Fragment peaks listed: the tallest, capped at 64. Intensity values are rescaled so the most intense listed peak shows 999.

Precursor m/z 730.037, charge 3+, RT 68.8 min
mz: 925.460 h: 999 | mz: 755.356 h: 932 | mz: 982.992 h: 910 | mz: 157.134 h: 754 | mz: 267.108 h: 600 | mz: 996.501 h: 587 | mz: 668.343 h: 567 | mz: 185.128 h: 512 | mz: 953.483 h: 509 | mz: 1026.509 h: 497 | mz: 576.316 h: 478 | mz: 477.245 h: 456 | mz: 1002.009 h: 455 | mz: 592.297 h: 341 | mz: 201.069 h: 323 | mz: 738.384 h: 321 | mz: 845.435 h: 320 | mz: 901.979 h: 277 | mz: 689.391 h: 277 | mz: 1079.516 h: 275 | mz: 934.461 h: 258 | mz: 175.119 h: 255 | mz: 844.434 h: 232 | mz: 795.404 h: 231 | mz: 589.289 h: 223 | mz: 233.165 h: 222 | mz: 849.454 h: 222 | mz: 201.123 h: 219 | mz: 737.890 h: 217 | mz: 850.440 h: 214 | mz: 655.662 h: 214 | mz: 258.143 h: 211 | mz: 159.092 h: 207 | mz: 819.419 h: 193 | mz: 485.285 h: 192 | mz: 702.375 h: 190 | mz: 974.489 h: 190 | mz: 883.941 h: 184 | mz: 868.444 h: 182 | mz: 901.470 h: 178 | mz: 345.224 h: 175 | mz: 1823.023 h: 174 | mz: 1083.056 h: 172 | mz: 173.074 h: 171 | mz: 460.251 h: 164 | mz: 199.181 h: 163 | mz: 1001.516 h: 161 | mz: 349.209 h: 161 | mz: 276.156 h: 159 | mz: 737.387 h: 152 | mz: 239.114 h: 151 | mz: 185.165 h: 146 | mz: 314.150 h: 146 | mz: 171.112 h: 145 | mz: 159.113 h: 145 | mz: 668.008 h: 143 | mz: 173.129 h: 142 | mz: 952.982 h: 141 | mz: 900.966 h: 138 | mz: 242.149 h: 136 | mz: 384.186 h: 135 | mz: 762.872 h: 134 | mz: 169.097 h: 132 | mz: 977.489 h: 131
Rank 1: IKDFLQGSSCIAGIYNETTK
Match confidence: 0.90
Mods: none
Formula: C96H154N24O32S
Theoretical neutral mass: 2187.0882 Da
Backbone bonds with an ion: 7 of 19
Species: Homo sapiens
Observed mass: 2187.089 Da
Peak identities:
349.209 y3
592.297 y5
755.356 y6
868.444 y7
925.460 y8
996.501 y9
1079.516 b10
850.440 y7-H2O
242.149 IAG internal

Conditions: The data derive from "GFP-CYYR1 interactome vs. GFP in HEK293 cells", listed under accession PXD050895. The biological source of the sample is Homo sapiens. Conditions of this sample: strain: HEK293; material: cell lysate; extract: GFP-Trap affinity pull-down. Proteins were proteolysed with trypsin. Acquired on Q Exactive HF-X with HCD.